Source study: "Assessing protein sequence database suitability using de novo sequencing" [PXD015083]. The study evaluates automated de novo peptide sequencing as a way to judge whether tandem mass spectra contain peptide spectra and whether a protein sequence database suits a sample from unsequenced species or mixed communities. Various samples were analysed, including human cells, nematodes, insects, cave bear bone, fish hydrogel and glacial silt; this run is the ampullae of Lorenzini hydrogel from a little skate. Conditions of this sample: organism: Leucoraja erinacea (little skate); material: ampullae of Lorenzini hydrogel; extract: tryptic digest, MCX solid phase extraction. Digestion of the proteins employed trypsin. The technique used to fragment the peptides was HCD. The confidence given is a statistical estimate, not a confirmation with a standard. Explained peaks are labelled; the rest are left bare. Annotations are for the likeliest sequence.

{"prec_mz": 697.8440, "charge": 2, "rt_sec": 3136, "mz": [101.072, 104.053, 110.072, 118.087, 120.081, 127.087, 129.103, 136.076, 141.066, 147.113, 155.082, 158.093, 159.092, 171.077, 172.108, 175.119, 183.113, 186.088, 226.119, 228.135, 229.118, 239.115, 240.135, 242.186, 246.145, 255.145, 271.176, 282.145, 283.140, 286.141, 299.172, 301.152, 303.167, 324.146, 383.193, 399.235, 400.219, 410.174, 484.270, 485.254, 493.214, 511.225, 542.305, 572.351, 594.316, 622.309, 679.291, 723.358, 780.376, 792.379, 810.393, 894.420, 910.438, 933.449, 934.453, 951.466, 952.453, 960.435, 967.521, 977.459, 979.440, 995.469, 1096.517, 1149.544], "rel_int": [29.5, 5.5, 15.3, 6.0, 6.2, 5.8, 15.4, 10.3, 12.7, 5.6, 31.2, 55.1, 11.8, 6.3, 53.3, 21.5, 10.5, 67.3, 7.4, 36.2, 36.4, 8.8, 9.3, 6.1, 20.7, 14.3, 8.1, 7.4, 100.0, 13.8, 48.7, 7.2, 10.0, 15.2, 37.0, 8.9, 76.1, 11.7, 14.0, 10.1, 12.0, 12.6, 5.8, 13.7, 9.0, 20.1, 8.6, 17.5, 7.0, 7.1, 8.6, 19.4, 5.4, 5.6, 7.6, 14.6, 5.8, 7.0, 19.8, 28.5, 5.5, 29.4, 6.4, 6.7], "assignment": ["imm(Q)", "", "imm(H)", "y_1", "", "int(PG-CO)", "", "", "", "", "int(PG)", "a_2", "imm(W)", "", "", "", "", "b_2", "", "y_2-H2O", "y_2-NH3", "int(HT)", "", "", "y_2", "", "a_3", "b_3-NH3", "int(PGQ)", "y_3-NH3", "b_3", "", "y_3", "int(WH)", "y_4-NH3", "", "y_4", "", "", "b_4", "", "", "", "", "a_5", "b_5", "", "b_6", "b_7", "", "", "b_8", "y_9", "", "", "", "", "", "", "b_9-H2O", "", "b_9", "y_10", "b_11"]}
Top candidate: NALWHTGNTPGQV (99%)
Mods: none | Formula: C61H91N19O19 | Precursor error: -0.3 ppm | Intensity explained: 69% | Bond coverage: 11 of 12 | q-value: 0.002 | Order not fixed by the main ion series: N1-A2